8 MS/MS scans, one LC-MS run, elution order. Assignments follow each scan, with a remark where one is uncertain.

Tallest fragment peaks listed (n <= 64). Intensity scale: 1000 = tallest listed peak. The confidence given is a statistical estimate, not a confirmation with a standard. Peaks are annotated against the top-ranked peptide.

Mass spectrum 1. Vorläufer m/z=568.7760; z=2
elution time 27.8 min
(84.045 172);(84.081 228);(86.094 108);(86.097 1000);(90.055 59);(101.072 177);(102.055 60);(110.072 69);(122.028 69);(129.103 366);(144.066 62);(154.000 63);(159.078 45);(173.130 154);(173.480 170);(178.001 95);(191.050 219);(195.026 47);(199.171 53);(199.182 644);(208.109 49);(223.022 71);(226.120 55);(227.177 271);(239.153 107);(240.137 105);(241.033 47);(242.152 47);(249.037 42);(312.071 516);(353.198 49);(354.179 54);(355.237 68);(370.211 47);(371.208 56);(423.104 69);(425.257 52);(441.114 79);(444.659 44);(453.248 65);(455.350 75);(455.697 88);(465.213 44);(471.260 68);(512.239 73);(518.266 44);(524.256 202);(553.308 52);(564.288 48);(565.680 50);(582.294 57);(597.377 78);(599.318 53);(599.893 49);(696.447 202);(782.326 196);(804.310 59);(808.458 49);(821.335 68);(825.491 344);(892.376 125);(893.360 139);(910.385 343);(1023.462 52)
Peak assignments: y1 +C = 122.028, y3 +CS = 312.071, y7 = 782.326, y8 +Q = 910.385, y8++ = 455.697, y9 +L = 1023.462, y9++ = 512.239, b2 +IL = 227.177, b3 +Q = 355.237, b7 = 825.491, y2-H2O = 191.050, y8-H2O = 892.376, y8-NH3 = 893.360, b7-NH3 = 808.458, a2 = 199.182, internal LQ = 242.152, internal KLND = 471.260, imm. Q-NH3 = 84.045, imm. K-NH3 = 84.081, imm. L/I = 86.097, imm. Q = 101.072
Proposed sequence: ILQKLNDCSC (prob. 90%)

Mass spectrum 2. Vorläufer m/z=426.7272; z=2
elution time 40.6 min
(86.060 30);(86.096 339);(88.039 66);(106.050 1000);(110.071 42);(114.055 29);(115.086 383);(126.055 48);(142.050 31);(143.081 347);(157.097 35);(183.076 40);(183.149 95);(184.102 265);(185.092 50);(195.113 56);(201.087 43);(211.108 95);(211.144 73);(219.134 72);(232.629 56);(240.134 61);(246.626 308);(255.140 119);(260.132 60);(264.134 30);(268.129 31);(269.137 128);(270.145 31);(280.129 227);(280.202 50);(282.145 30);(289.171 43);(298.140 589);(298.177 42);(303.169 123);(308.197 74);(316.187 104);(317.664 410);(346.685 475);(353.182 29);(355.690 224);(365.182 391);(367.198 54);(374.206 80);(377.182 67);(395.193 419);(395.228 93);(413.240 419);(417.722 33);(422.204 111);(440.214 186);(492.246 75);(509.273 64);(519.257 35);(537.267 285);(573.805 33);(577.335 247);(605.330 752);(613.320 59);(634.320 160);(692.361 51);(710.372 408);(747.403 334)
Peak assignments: y1 +S = 106.050, y2 +L = 219.134, y3 +P = 316.187, y4 +P = 413.240, b2 +SP = 185.092, b3 +P = 282.145, b4 +A = 353.182, b5 +S = 440.214, b6 +P = 537.267, b7 +P = 634.320, b8 +L = 747.403, y1-H2O = 88.039, y3-H2O = 298.177, y4-H2O = 395.228, b3-H2O = 264.134, b5-H2O = 422.204, b6-H2O = 519.257, a2 = 157.097, a6 = 509.273, parent-H2O++ = 417.722, internal PPL = 308.197, imm. L/I = 86.096
Proposed sequence: SPPASPPLS (prob. 98%)

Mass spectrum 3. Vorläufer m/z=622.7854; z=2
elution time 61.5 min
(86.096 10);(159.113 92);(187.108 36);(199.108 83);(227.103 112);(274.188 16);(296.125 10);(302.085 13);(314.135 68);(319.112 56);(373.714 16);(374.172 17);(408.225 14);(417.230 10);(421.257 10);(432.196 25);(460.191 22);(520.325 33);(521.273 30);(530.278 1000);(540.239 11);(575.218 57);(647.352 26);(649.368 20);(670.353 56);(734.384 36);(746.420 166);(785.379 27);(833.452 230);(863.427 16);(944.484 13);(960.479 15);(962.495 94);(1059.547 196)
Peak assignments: no assignments
Proposed sequence: unidentified
Some peaks fit a peptide that may have been co-isolated: SVPESPEFVRV [z=2] - b2 = 187.108, y2 = 274.188, y4 = 520.325, y5 = 649.368, y6 = 746.420, y7 = 833.452, y8 = 962.495, y9 = 1059.547

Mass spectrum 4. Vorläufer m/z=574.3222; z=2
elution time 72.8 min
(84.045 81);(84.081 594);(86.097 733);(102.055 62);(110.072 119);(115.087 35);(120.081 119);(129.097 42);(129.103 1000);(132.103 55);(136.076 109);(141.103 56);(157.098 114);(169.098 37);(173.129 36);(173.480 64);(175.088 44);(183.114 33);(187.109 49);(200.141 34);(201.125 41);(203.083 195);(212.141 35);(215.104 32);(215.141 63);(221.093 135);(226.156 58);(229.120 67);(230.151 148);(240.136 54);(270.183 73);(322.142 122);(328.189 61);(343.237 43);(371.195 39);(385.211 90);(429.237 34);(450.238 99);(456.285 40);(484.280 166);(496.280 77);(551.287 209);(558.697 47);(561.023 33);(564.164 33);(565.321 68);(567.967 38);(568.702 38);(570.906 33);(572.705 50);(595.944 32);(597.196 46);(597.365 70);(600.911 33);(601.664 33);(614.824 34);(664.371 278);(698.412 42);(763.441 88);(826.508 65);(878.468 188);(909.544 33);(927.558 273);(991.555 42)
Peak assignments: no assignments
Proposed sequence: unassigned

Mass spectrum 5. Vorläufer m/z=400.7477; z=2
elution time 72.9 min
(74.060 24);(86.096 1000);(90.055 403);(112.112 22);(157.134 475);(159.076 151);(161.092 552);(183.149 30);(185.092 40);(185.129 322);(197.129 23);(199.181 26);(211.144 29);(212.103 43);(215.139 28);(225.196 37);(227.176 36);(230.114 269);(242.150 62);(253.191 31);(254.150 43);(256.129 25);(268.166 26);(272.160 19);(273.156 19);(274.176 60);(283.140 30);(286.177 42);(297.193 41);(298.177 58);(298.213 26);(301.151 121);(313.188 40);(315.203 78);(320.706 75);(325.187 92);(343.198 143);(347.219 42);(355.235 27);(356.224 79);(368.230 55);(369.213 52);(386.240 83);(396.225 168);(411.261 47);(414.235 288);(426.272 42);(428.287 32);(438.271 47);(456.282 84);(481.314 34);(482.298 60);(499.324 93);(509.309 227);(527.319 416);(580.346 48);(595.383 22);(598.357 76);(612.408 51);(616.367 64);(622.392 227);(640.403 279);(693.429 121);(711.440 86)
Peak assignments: y1 +A = 90.055, y2 +A = 161.092, y3 +L = 274.176, y7 = 616.367, b2 +AL = 185.129, b3 +T = 286.177, b4 +G = 343.198, b5 +A = 414.235, b6 +I = 527.319, b7 +L = 640.403, b8 +A = 711.440, y7-H2O = 598.357, b3-H2O = 268.166, b4-H2O = 325.187, b5-H2O = 396.225, b6-H2O = 509.309, b7-H2O = 622.392, b8-H2O = 693.429, a2 = 157.134, a4 = 315.203, a5 = 386.240, a6 = 499.324, a7 = 612.408, internal TG = 159.076, internal LT-H2O = 197.129, internal IL-CO = 199.181, internal TGA-H2O = 212.103, internal LT = 215.139, internal IL = 227.176, internal TGA = 230.114, internal GAI = 242.150, internal LTG-H2O = 254.150, internal LTG = 272.160, internal AIL = 298.213, internal GAIL = 355.235, imm. T = 74.060, imm. L/I = 86.096
Proposed sequence: ALTGAILAA (prob. 98%)

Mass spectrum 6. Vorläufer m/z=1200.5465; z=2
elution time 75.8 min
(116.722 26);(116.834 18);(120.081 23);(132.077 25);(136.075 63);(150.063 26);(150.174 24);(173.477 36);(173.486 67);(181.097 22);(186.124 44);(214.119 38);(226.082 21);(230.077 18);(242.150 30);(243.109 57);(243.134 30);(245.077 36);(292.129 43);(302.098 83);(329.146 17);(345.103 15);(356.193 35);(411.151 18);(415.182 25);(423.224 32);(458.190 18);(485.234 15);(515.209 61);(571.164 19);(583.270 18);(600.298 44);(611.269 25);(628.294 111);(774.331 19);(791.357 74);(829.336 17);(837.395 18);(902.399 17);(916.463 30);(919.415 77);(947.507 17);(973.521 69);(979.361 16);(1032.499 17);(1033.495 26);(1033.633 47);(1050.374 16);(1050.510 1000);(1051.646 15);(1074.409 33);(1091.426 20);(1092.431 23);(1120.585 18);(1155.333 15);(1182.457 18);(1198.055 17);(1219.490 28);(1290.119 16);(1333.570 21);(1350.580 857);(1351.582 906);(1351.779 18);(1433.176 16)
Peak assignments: no assignments
Proposed sequence: no peptide assigned

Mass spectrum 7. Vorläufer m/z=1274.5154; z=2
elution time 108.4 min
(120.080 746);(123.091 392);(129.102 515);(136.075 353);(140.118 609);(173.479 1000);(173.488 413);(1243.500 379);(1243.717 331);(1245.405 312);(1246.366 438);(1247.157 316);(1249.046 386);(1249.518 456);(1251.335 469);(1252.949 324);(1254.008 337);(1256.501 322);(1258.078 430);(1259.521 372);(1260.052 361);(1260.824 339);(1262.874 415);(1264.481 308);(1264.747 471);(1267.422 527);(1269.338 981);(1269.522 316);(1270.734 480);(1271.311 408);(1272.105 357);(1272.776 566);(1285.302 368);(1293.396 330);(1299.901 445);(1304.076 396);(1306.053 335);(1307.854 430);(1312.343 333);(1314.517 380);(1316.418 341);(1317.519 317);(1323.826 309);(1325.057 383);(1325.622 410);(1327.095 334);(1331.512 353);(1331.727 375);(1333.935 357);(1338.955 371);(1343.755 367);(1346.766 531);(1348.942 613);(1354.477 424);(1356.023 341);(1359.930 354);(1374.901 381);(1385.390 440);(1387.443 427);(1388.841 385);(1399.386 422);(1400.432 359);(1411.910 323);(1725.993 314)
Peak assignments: no assignments
Proposed sequence: unknown

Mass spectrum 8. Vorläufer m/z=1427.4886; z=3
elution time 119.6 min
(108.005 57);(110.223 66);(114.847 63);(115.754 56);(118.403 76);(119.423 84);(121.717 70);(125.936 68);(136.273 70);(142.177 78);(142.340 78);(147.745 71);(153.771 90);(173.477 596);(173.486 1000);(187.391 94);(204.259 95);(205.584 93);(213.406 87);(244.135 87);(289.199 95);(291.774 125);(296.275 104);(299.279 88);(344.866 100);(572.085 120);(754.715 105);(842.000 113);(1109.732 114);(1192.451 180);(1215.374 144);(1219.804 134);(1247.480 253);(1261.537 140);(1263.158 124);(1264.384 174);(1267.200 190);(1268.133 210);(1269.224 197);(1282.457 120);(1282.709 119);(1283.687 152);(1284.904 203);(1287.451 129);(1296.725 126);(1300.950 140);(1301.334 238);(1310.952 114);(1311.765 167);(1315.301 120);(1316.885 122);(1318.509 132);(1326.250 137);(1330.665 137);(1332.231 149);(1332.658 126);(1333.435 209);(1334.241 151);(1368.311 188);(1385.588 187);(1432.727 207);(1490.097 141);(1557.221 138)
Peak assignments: no assignments
Proposed sequence: no confident match

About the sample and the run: The sample originates from Homo sapiens. Sample details: run type: fraction series; strain: SK-N-MC expressing HLA-A*02:01; material: cells; health: Ewing sarcoma; treatment: interferon gamma; dose: 100 IU/mL; time: 24 h; extract: HLA class I peptides (bb7.2 immunoprecipitation); fraction: 10. The experiment did not involve protease digestion of the sample. The instrument in this experiment was Orbitrap Fusion; ions were fragmented by HCD.